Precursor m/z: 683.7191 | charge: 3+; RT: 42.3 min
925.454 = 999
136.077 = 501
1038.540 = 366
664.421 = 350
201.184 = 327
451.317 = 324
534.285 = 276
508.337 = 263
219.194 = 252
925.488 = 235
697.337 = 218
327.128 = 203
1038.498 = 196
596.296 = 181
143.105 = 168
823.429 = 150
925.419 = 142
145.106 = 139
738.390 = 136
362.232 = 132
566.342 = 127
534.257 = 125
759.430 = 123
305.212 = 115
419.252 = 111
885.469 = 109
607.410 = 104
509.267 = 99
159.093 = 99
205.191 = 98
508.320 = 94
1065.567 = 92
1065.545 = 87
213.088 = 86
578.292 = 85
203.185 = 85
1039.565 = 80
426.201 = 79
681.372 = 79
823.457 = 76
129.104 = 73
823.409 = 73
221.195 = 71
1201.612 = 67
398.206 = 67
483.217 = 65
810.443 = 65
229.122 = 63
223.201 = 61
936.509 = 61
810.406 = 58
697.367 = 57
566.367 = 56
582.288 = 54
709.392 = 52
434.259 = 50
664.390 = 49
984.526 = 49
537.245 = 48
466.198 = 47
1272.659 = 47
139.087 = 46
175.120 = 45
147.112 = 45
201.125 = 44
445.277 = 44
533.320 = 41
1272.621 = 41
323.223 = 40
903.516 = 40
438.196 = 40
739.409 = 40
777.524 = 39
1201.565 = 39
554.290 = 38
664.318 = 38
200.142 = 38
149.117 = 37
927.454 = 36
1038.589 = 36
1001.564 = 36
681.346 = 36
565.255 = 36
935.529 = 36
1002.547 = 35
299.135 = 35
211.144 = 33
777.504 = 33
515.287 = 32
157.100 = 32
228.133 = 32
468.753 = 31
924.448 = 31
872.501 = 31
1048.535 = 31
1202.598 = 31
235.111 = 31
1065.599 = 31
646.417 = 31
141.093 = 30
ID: [iTRAQ8plex]-NDYLDIYAIGVGK[iTRAQ8plex]
Assignment confidence: confident, 99%
Close rivals: none
Calculated monoisotopic mass: 2048.1404 Da | Matched intensity: 38% | Backbone bonds with an ion: 12 of 12 | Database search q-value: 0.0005 | Species: Felis catus | Neutral mass: 2048.135 Da
Fragment annotation:
m/z 925.454: b5
m/z 136.077: imm. Y
m/z 1038.540: b6
m/z 664.421: y4
m/z 451.317: y1
m/z 534.285: b2
m/z 508.337: y2
m/z 697.337: b3
m/z 305.212: cleaved tag
m/z 419.252: b1
m/z 607.410: y3
m/z 1201.612: b7
m/z 810.443: b4
m/z 1272.659: b8
m/z 777.504: y5
m/z 646.417: y4-H2O

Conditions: organism=Felis catus. The sample: time: 7 days post-infection. Peptides were produced with trypsin as the protease. The measurements were made on TripleTOF 5600.